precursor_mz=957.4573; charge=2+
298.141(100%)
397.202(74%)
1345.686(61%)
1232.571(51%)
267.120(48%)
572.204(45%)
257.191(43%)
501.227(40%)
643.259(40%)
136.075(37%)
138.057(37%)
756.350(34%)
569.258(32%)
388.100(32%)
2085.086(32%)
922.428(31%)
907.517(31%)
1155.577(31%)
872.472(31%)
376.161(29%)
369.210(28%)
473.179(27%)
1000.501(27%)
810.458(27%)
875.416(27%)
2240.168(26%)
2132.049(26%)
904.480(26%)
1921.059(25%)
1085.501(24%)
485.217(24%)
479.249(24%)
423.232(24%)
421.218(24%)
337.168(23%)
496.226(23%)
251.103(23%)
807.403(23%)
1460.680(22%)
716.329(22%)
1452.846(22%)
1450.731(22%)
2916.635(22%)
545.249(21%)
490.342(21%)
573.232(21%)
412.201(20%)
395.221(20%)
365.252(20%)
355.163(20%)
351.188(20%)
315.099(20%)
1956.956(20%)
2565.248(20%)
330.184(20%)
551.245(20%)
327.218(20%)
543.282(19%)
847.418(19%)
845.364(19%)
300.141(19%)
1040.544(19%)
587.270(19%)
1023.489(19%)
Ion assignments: imm. Y (136.08); b3 (298.14); b4 (397.20); b6-18 (551.25); b6 (569.26); y7 (807.40); y8 (922.43); y9 (1085.50); y10 (1232.57); y11 (1345.69); y12 (1460.68)
Possible sequences:
1) PAEVGDLFYDCVDTEIK	0.99
Mods: none; Chemical formula: C85H128N18O30S; Calculated mass: 1912.8764 Da; Backbone bonds with an ion: 8 of 16; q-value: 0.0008; Organism: Homo sapiens; Neutral mass: 1912.900 Da; Residues whose order the peaks leave open: P1-E3, C11-K17

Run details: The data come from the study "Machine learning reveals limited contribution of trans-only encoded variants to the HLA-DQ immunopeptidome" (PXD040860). The sample originates from Homo sapiens. Sample details: run type: fraction series; strain: IHW09063; material: HLA-homozygous B lymphoblastoid cells; medium: RPMI with 15% fetal bovine serum and sodium pyruvate; extract: HLA-DQ-bound peptides (SPVL3 antibody affinity eluate); fraction: RP-HPLC fraction 25. The samples were not digested with a protease. Instrument = TripleTOF 5600.